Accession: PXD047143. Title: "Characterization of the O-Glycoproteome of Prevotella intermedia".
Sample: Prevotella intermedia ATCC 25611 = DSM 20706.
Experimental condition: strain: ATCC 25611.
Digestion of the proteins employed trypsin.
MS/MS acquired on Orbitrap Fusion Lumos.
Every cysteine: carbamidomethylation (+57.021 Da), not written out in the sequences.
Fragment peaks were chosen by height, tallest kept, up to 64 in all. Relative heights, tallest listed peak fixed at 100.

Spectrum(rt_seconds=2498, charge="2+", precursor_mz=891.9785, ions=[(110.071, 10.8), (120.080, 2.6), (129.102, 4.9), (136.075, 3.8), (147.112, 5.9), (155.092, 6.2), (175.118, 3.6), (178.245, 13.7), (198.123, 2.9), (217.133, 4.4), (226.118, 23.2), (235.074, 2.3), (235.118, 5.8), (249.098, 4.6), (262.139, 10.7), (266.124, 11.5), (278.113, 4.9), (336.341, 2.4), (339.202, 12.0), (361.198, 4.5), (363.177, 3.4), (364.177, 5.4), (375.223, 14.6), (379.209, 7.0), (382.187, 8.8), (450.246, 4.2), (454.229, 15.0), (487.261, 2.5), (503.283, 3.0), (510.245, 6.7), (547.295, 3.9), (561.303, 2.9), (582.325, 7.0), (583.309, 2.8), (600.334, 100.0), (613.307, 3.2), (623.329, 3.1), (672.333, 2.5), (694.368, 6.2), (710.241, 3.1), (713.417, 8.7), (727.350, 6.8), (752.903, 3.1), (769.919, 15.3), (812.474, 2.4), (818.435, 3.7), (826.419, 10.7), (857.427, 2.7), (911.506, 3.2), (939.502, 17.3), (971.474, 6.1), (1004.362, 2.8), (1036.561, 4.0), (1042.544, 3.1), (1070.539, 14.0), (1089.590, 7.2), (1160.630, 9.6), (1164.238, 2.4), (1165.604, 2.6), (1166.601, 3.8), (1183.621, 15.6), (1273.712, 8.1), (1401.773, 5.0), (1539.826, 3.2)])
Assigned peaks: 147.112 y_1; 262.139 y_2; 375.223 y_3; 503.283 y_4; 600.334 y_5; 713.417 y_6; 1089.590 y_9; 1160.630 y_10; 1273.712 y_11; 1401.773 y_12; 769.919 y_13^2; 382.187 b_3; 510.245 b_4; 623.329 b_5; 694.368 b_6; 857.427 b_7; 971.474 b_8; 1070.539 b_9; 1183.621 b_10; 129.102 y_1-18; 582.325 y_5-18; 583.309 y_5-17; 364.177 b_3-18; 1165.604 b_10-18; 1166.601 b_10-17; 752.903 b_13-17^2; 217.133 a_2; 1042.544 a_9; 198.123 int PQ-28; 226.118 int PQ; 235.118 int PH; 266.124 int HQ; 278.113 int YN; 339.202 int IPQ; 363.177 int PHQ; 379.209 int HQL; 450.246 int HQLA; 454.229 int PQID; 547.295 int PHQLA; 110.071 imm H; 120.080 imm F; 136.075 imm Y
Proposed sequence: FPHQLAYNVIPQIDK, probability 99%
Molecular formula: C84H127N21O22; Mass error: -2.2 ppm; Backbone bonds with an ion: 13 of 14; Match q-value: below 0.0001; Protein match: Aspartate-semialdehyde dehydrogenase (asd, A0AAJ3RKU8); Residues: 187-201; Residues the ladder does not order: F1-P2